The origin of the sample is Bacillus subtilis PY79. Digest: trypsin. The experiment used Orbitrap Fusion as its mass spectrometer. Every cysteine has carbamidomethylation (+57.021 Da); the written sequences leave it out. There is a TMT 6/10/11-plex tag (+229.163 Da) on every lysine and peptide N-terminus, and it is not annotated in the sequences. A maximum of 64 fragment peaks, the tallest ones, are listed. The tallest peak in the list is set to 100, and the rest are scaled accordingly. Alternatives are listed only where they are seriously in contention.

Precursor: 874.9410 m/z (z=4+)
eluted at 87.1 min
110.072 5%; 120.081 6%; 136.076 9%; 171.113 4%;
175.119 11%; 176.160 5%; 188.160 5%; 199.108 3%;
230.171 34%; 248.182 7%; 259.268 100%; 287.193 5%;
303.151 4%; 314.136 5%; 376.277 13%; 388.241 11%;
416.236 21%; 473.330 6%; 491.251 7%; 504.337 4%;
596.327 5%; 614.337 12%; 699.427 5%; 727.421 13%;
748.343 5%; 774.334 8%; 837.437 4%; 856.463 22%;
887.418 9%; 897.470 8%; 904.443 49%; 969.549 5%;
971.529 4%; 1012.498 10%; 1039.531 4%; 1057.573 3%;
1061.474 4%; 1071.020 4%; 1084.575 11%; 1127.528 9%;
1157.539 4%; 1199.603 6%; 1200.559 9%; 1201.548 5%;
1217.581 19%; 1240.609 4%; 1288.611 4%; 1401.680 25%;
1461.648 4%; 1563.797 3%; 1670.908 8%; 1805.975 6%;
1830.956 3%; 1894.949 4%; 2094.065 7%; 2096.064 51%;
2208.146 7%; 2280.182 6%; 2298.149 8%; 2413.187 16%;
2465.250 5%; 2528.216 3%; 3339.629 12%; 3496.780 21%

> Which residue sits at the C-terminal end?
Arginine, i.e. R.

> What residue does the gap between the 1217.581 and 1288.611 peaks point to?
Between the peaks lies a gap of 71.030, matching alanine (A), for which the residue mass is 71.037.

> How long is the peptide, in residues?
A total of 27 residues.

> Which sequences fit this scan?
GEPTLELN[Deamidated]DKGGYFDLAPTDLGENCRR
Confidence: almost certain, 99%

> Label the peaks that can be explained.
120.081 imm F, 136.076 imm Y, 171.113 LG internal, 175.119 y1, 199.108 PT internal, 230.171 intact tag, 287.193 b1, 303.151 y4++, 314.136 PTD internal, 388.241 a2, 416.236 b2, 491.251 y3, 596.327 b4-H2O, 614.337 b4, 699.427 a5, 727.421 b5, 774.334 y6-NH3, 856.463 b6, 887.418 y7-NH3, 904.443 y7, 969.549 b7, 1039.531 b15-H2O++, 1084.575 b8, 1199.603 b9, 1217.581 y10, 1288.611 y11, 1670.908 b12, 2096.064 b15, 2280.182 b17, 2298.149 y18, 2413.187 y19, 2528.216 y20